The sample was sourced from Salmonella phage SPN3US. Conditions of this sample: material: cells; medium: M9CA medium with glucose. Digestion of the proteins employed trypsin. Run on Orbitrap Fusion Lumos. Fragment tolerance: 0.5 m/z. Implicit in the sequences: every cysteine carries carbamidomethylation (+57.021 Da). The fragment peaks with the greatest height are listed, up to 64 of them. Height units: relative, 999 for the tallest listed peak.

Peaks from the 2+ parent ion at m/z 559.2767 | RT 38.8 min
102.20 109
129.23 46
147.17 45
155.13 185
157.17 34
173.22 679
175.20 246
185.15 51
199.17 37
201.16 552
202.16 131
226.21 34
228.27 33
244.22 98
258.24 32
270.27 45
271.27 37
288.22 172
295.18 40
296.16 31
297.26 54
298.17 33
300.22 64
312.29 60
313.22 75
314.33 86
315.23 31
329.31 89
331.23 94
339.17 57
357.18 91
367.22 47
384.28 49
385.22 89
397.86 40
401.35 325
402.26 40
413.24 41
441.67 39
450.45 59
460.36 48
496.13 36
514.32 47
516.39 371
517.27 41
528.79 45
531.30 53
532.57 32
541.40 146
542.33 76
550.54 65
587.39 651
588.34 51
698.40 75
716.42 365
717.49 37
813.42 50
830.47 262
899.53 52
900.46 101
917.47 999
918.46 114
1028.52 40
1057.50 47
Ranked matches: {"AESNEADLIR": "99%"}
PTMs: none | Intensity explained: 68% | Cleavages seen: 7 of 9 | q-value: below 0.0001
Peak assignments:
y8	917.47
a2	173.22
y5	587.39
b2	201.16
y4	516.39
y6	716.42
y3	401.35
y7	830.47
y1	175.20
b3 or y2	288.22
y8 isotope	918.46
y8-NH3	900.46
b4-NH3	385.22
y6-H2O	698.40
b5	531.30
y8-H2O	899.53
y5 isotope	588.34
b5-NH3	514.32
y4 isotope	517.27
b4	402.26
y9-H2O	1028.52
y6 isotope	717.49
y1-H2O	157.17